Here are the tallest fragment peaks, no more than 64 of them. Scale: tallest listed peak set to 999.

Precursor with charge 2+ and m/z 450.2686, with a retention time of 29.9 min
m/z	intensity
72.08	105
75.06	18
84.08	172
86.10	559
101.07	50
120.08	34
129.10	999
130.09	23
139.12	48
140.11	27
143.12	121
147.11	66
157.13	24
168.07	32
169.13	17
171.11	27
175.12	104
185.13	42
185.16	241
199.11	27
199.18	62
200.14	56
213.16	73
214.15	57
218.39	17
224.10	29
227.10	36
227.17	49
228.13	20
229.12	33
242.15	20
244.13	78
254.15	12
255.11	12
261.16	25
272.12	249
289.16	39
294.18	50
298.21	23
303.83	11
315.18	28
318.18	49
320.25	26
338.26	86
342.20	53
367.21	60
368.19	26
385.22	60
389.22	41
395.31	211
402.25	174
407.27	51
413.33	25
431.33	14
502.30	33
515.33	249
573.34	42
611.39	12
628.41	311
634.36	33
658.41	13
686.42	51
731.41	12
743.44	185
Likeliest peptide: [Carbamidomethyl]-VDIILNR - probable
Formula: C39H70N12O12 | Theoretical neutral mass: 898.5236 Da | Backbone bonds with an ion: 6 of 6 | Protein: Collagen alpha-3(VI) chain (Col6a3, E9PWQ3) | Position in protein: 1859-1865 | Organism: Mus musculus
Peak identities:
175.12,y1 +R
289.16,y2 +N
402.25,y3 +L
515.33,y4 +I
628.41,y5 +I
743.44,y6 +D
272.12,b2 +[Carbamidomethyl]-VD
385.22,y3-17
611.39,y5-17
129.10,a1
244.13,a2
199.18,internal II-28
200.14,internal LN-28
227.17,internal II
228.13,internal LN
229.12,internal DI
342.20,internal DII
72.08,V immonium
86.10,L/I immonium

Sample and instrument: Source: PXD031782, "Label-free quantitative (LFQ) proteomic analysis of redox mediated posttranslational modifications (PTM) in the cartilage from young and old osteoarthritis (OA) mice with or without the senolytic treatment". The biological material was derived from Mus musculus. Recorded for this sample: strain: C57BL/6; material: knee joint cartilage; health: osteoarthritis (anterior cruciate ligament transection). Protease used: trypsin. MS used: Q Exactive HF.